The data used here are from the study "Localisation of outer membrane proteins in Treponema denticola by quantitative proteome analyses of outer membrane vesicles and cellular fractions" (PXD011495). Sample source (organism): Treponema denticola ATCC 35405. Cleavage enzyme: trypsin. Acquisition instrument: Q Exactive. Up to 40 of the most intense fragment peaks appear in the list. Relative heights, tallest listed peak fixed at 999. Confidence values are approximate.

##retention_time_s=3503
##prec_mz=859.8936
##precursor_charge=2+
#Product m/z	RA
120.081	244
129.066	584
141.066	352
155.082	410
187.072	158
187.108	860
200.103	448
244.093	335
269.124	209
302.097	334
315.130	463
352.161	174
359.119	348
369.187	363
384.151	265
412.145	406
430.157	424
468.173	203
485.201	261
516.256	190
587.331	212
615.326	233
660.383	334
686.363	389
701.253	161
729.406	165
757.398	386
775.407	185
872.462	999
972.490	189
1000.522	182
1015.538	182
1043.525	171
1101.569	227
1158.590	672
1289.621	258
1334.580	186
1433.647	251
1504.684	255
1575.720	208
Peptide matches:
* AGADDMGTQPDRFVAAP - 99%
Modifications: none; Monoisotopic mass: 1717.7730 Da; Precursor mass error: -0.2 ppm; Intensity explained: 71%; Bond coverage: 11 of 16; Protein: Surface antigen, putative (TDE_2735, Q73J41); Protein positions: 444-460; Organism: Treponema denticola; Measured neutral mass: 1717.773 Da
What each peak is:
| m/z | ion |
|---|---|
| 120.081 | F immonium |
| 129.066 | b2 |
| 187.072 | int AD |
| 187.108 | y2 |
| 200.103 | b3 |
| 244.093 | int GAD |
| 302.097 | int ADD |
| 315.130 | b4 |
| 359.119 | int GADD |
| 369.187 | int PDR |
| 412.145 | b5-H2O |
| 430.157 | b5 |
| 516.256 | int PDRF |
| 615.326 | int PDRFV |
| 660.383 | y6 |
| 686.363 | int PDRFVA |
| 701.253 | b8-H2O |
| 757.398 | y7-H2O |
| 775.407 | y7 |
| 872.462 | y8 |
| 1000.522 | y9 |
| 1101.569 | y10 |
| 1158.590 | y11 |
| 1289.621 | y12 |